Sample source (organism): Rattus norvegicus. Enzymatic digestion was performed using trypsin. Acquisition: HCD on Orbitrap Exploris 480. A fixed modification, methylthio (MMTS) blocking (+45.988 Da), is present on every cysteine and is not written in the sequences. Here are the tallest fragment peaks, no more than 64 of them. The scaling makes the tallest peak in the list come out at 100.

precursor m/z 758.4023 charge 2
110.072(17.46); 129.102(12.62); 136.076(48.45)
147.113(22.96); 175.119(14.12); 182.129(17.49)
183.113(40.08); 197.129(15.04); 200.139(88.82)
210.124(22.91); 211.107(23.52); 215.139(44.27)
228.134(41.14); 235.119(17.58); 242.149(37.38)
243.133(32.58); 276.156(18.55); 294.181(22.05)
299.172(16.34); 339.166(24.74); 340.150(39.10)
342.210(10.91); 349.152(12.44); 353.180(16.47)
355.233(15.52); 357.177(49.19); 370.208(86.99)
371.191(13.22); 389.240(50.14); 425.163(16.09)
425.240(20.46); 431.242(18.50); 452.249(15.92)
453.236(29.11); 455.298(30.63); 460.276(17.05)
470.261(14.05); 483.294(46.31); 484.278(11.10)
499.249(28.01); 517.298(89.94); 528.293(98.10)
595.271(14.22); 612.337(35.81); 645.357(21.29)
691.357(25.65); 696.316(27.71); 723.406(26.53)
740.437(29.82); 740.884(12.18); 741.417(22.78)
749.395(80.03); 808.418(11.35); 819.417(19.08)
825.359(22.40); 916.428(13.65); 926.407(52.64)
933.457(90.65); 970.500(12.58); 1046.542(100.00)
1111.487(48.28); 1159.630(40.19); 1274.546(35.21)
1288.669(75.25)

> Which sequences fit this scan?
QVEILNQYPHFK (very high)

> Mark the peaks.
110.07: imm H | 129.10: y(1)-18 | 136.08: imm Y | 147.11: y(1) | 200.14: a(2) | 210.12: b(2)-18 | 211.11: b(2)-17 | 215.14: int(EI-28) | 228.13: b(2) | 235.12: int(PH) | 243.13: int(EI) | 294.18: y(2) | 339.17: b(3)-18 | 340.15: b(3)-17 | 357.18: b(3) | 431.24: y(3) | 452.25: b(4)-18 | 453.24: b(4)-17 | 470.26: b(4) | 528.29: y(4) | 691.36: y(5) | 749.40: p-18^2 | 808.42: b(7)-17 | 819.42: y(6) | 916.43: y(7)-17 | 933.46: y(7) | 970.50: b(8)-18 | 1046.54: y(8) | 1159.63: y(9) | 1288.67: y(10)